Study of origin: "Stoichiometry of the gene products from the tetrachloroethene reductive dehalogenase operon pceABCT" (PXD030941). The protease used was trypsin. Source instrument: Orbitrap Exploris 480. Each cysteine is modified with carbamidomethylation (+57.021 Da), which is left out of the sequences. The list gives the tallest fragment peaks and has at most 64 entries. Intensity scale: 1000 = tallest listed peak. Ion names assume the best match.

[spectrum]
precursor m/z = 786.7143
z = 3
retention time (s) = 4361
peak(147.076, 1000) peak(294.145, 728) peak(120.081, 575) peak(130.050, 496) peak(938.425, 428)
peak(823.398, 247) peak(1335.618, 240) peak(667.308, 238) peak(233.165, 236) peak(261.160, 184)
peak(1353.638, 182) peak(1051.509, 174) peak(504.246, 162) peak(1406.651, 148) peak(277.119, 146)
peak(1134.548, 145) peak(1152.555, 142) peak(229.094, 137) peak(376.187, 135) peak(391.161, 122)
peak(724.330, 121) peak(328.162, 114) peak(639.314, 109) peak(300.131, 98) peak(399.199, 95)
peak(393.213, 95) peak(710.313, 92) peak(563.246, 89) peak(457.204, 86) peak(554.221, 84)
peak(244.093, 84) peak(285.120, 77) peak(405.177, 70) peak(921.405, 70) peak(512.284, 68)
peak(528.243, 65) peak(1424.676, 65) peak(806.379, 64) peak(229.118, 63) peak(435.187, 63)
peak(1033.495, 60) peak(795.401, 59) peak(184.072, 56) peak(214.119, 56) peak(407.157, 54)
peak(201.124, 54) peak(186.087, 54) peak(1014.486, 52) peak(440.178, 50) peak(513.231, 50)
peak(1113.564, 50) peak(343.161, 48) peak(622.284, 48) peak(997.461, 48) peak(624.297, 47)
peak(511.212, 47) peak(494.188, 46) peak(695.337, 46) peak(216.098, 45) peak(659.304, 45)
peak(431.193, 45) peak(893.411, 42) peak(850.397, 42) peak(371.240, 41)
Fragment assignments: 147.08 y1; 294.15 y2; 261.16 b2; 376.19 b3; 504.25 b4; 667.31 b5; 724.33 b6; 823.40 b7; 938.43 b8; 1051.51 b9; 1152.56 b10; 1353.64 b12; 1424.68 b13; 130.05 y1-NH3; 277.12 y2-NH3; 405.18 y3-H2O; 806.38 b7-NH3; 921.41 b8-NH3; 1033.50 b9-H2O; 1134.55 b10-H2O; 1335.62 b12-H2O; 1406.65 b13-H2O; 233.17 a2; 639.31 a5; 795.40 a7; 186.09 internal AN; 201.12 internal DI-CO; 214.12 internal NV; 216.10 internal TN; 229.09 internal NN; 229.12 internal DI; 244.09 internal DQ; 300.13 internal ANN; 328.16 internal NNV; 343.16 internal NVE; 391.16 internal FDQ; 399.20 internal ANNV; 407.16 internal DQY; 435.19 internal YGVD; 457.20 internal NNVE; 554.22 internal FDQY; 120.08 immonium F
Possible identities: {"IFDQYGVDITNSALANNVEFQ": "99%"}
Elemental formula: C105H156N26O36; Mass error: +1.5 ppm; Explained intensity: 86%; Bonds covered: 13 of 20; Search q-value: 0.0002; Neutral mass: 2357.121 Da; Order taken from the database: I1-F2, N11-S12, L14-E19